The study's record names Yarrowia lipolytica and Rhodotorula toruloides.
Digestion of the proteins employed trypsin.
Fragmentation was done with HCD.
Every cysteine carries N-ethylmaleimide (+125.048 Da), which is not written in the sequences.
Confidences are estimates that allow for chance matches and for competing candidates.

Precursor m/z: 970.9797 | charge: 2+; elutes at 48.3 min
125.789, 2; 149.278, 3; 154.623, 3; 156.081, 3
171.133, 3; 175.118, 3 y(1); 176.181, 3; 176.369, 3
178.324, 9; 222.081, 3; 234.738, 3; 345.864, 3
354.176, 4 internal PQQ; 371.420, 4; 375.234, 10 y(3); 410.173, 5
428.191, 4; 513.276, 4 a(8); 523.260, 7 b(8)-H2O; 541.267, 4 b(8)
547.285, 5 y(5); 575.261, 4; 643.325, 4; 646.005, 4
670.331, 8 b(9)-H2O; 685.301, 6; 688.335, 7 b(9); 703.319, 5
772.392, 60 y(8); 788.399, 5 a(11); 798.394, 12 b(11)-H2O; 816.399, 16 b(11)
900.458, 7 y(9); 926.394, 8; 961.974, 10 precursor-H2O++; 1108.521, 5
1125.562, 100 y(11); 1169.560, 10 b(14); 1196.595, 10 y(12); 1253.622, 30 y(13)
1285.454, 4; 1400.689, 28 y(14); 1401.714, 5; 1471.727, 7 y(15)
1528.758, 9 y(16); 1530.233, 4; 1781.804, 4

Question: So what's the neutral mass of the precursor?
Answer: In daltons, 1939.945, from (m/z − 1.00728) × 2.

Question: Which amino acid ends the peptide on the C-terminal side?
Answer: Residue: arginine (R).

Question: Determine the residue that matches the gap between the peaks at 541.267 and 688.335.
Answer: The separation is 147.068, consistent with phenylalanine (F) at residue mass 147.068.

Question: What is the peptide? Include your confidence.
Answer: IGGGGAGAFGAPQQPGAGDLSR
Estimated confidence: high, 99%

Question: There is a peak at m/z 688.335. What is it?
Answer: m/z 688.335, ion b(9), the first 9 residues (IGGGGAGAF), charge 1+.

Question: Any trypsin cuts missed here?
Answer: Missed cleavages: none.

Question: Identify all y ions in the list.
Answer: y1, y3, y5, y8, y9, y11, y12, y13, y14, y15 and y16.